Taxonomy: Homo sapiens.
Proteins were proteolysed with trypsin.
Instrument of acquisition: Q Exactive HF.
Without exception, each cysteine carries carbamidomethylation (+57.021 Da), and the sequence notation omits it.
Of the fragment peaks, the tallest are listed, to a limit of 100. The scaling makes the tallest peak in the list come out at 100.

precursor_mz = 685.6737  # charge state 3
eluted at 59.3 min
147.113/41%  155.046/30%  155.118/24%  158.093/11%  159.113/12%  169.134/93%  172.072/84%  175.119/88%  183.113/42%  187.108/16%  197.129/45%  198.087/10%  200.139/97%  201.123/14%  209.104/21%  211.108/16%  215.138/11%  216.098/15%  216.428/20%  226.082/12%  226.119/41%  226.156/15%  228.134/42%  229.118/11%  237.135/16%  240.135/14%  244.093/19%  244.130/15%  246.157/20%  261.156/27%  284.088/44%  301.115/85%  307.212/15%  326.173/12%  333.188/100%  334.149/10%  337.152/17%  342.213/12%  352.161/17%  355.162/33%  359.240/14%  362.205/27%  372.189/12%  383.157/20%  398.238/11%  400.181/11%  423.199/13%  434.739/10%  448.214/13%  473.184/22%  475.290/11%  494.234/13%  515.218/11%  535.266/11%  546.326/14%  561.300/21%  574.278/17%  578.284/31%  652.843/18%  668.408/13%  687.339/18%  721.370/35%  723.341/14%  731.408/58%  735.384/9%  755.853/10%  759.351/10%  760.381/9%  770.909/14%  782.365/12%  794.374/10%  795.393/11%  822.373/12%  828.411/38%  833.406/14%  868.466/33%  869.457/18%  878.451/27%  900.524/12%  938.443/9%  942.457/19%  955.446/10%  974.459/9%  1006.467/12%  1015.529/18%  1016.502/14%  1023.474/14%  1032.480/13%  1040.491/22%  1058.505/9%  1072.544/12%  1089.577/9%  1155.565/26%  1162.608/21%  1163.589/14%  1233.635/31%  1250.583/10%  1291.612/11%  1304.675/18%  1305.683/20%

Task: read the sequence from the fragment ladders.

The precursor at m/z 685.6737 with charge 3+ has a neutral mass of 2053.999 Da.

Take water plus a proton (19.018) as the start and read the y series from the C-terminus:
y1 147.113: +128.095 = K
y2 261.156: +114.043 = N
y3 362.205: +101.049 = T
y4 475.290: +113.085 = L/I
y5 546.326: +71.036 = A
y7 731.408: +185.082 = maybe A + N, or G + Q; order not shown
y8 868.466: +137.058 = H
y9 1015.529: +147.063 = F
y10 1162.608: +147.079 = F
y11 1233.635: +71.027 = A
y12 1304.675: +71.040 = A
The whole peptide (MH+) lies 750.33 above the last y ion, matching residues left unassigned

The b ladder begins at 1.007 (a proton) and is read from the N-terminus:
b2 172.072: +171.065 = maybe G + N; order not shown
b3 301.115: +129.043 = E
b4 400.181: +99.066 = V
b5 515.218: +115.037 = D
b 822.373: +307.155 = residues left unassigned
b 1040.491: +218.118 = maybe A + F; order not shown

b 515.218 plus y 1304.675 differs from the neutral mass plus two protons by 236.12 = maybe H + V; order not shown

From these steps alone: [171.065 Da]EVD[236.12 Da]AAFFH[185.082 Da]ALTNK. Leu and Ile weigh the same, so both are written L.

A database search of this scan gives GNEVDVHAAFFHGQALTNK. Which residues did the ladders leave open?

GN accounts for the 171.065 gap (calc. 171.064).
VH accounts for the 236.12 gap (calc. 236.127).
GQ accounts for the 185.082 gap (calc. 185.080).
Whole peptide: calculated 2053.997 Da, measured 2053.999.

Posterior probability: 99%
Annotated peaks: y1 at 147.113, b2-NH3 at 155.046, b2 at 172.072, y2-NH3 at 244.130, y2 at 261.156, b3-NH3 at 284.088, b3 at 301.115, int. DVH at 352.161, y3 at 362.205, a4 at 372.189, b4-NH3 at 383.157, b4 at 400.181, int. DVHA at 423.199, y8++ at 434.739, y4 at 475.290, b5 at 515.218, y5 at 546.326, y12++ at 652.843, y13++ at 721.370, y7 at 731.408, y14++ at 770.909, b15-NH3++ at 782.365, b8 at 822.373, y15++ at 828.411, y8 at 868.466, y17++ at 942.457, y9 at 1015.529, b10 at 1040.491, y10 at 1162.608, y11 at 1233.635, y12 at 1304.675, y12 13C at 1305.683